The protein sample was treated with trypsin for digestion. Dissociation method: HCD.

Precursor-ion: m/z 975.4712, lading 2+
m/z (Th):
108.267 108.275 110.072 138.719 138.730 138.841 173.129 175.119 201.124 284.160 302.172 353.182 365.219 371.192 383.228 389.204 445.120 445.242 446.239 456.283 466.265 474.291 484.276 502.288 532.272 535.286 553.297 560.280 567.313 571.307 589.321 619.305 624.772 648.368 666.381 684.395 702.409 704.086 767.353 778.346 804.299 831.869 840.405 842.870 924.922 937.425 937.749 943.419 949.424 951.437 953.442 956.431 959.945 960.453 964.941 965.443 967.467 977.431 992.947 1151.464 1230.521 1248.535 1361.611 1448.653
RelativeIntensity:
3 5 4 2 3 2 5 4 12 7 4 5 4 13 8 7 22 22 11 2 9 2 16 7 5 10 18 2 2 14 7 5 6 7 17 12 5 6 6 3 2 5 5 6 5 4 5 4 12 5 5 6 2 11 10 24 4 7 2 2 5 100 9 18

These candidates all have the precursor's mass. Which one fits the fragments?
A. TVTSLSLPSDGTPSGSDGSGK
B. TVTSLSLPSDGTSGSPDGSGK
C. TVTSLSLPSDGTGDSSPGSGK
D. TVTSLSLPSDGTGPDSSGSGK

Chosen: C (TVTSLSLPSDGTGDSSPGSGK). b and y ions matched in the spectrum: 12 for A, 12 for B, 14 for C and 12 for D.

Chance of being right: 0.99
Ion assignments: 173.129 [a2], 201.124 [b2], 284.160 [b3-H2O], 302.172 [b3], 371.192 [b4-H2O], 389.204 [b4], 445.242 [y5], 474.291 [a5], 484.276 [b5-H2O], 502.288 [b5], 532.272 [y6], 571.307 [b6-H2O], 589.321 [b6], 619.305 [y7], 624.772 [y14(2+)], 684.395 [b7-H2O], 702.409 [b7], 949.424 [y11], 1230.521 [y14-H2O], 1248.535 [y14], 1361.611 [y15], 1448.653 [y16]